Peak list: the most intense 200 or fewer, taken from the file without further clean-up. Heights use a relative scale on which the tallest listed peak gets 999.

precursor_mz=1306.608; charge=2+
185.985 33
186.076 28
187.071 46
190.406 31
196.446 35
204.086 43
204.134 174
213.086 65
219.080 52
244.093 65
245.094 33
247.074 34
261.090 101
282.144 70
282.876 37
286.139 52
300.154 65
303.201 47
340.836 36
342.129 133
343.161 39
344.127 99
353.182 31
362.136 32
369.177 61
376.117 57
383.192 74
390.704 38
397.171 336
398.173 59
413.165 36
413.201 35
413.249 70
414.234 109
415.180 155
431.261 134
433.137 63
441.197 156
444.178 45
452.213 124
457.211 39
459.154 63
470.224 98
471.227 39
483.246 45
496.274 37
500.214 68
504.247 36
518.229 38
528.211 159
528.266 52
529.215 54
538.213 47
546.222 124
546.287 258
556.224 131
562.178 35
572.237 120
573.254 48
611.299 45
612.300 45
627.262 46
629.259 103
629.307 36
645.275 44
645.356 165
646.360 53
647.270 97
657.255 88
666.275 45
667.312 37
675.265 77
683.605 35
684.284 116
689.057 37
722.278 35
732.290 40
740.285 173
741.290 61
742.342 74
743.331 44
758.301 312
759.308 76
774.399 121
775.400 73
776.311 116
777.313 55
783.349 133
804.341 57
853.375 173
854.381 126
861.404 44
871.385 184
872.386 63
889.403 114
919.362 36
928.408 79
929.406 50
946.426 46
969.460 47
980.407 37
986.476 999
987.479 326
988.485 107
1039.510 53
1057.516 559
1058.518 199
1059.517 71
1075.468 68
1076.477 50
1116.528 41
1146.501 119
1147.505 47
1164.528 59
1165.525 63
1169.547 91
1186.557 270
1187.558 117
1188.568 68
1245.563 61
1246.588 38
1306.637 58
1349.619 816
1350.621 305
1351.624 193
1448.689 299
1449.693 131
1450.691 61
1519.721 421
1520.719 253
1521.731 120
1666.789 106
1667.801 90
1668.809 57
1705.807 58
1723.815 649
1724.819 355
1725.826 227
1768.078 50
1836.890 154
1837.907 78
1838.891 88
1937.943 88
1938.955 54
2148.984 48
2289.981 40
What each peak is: y2 +GK at 204.13, y3 +V at 303.20, y4 +Q at 431.26, y5 +D at 546.29, y6 +V at 645.36, y7 +E at 774.40, y9 +PD at 986.48, y10 +A at 1057.52, y11 +E at 1186.56, y12 +Y at 1349.62, y13 +V at 1448.69, y14 +A at 1519.72, y15 +F at 1666.79, y17 +IG at 1836.89, y18 +T at 1937.94, b2 +EG at 187.07, b3 +L at 300.15, b4 +D at 415.18, b5 +M at 546.22, b6 +E at 675.27, b7 +T at 776.31, b8 +I at 889.40, b9 +G at 946.43, b11 +FA at 1164.53, y4-H2O at 413.25, y4-NH3 at 414.23, y10-H2O at 1039.51, b3-H2O at 282.14, b4-H2O at 397.17, b5-H2O at 528.21, b6-H2O at 657.26, b7-H2O at 758.30, b8-H2O at 871.39, b9-H2O at 928.41, b10-H2O at 1075.47, a5 at 518.23, a6 at 647.27, a8 at 861.40, internal PD at 213.09, internal DM-CO at 219.08, internal DQ at 244.09, internal DM at 247.07, internal ME at 261.09, internal GLD at 286.14, internal PDE at 342.13, internal VDQ at 343.16, internal MET-H2O at 344.13, internal MET at 362.14, internal DME at 376.12, internal EAPD at 413.17, internal PDEV at 441.20, internal PDEVD at 556.22, internal PDEVDQ at 684.28, b4-H2O 13C at 398.17, b5-H2O 13C at 529.22, y6 13C at 646.36, b7-H2O 13C at 759.31, y7 13C at 775.40, b7 13C at 777.31, b8-H2O 13C at 872.39, b9-H2O 13C at 929.41, y9 13C at 987.48, y9 13C2 at 988.49, y10 13C at 1058.52, y10 13C2 at 1059.52, b10-H2O 13C at 1076.48, b11 13C at 1165.53, y11 13C at 1187.56, y11 13C2 at 1188.57, y12 13C at 1350.62, y12 13C2 at 1351.62, y13 13C at 1449.69, y13 13C2 at 1450.69, y14 13C at 1520.72, y14 13C2 at 1521.73, y15 13C at 1667.80, y15 13C2 at 1668.81, y17 13C at 1837.91, y18 13C at 1938.96
Hits:
1) EGLDMETIGFAVYEAPDEVDQVGK 99%
Molecular formula: C114H174N26O42S | Calculated mass: 2611.2000 Da | Matched intensity: 69% | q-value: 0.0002 | Protein's organism: Sparus aurata | Measured neutral mass: 2611.201 Da

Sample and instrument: Species of origin: Sparus aurata. The sample: material: skin mucus; treatment: hypoxia. Digestion protease: trypsin. Instrument of acquisition: Q Exactive.